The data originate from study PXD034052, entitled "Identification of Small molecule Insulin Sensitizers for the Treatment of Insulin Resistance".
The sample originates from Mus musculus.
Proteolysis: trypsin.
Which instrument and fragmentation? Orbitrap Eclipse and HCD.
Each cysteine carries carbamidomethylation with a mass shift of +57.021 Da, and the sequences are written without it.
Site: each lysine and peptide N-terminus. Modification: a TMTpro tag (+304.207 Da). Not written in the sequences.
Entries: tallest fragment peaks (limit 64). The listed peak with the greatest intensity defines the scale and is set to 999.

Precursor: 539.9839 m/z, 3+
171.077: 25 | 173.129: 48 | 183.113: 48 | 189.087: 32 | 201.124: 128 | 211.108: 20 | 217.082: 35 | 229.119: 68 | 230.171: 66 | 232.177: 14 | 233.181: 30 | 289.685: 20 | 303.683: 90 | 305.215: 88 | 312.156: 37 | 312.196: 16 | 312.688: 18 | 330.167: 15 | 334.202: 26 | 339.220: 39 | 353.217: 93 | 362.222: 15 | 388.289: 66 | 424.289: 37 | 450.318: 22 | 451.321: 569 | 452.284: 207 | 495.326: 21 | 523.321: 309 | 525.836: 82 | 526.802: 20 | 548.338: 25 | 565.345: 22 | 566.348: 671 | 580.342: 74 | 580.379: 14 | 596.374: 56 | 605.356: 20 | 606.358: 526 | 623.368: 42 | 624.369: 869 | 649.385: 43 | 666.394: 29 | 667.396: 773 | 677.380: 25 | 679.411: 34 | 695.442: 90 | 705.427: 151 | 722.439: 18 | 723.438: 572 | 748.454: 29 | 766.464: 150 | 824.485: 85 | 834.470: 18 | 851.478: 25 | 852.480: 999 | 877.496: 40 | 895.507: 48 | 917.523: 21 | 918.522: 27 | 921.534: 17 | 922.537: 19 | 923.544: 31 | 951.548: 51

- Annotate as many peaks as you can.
  852.480 b5; 624.369 b3; 667.396 y3; 566.348 y2; 723.438 b4; 451.321 y1; 606.358 b3-H2O; 523.321 b2; 452.284 b1; 705.427 b4-H2O; 766.464 y4; 201.124 TV internal; 695.442 a4; 305.215 cleaved tag; 824.485 a5; 229.119 VE internal; 596.374 a3; 951.548 b6; 183.113 TV-H2O internal; 895.507 y5; 173.129 TV-CO internal; 649.385 y3-H2O; 877.496 y5-H2O; 424.289 a1; 312.156 TVE-H2O internal; 217.082 TD internal; 189.087 TD-CO internal; 748.454 y4-H2O; 334.202 y3^2+; 548.338 y2-H2O; 495.326 a2; 211.108 VE-H2O internal; 834.470 b5-H2O; 330.167 TVE internal

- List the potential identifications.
    FATVEVTDK, probability 99%

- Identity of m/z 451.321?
  Identity of m/z 451.321: y1 - the last residue (K), charge 1+.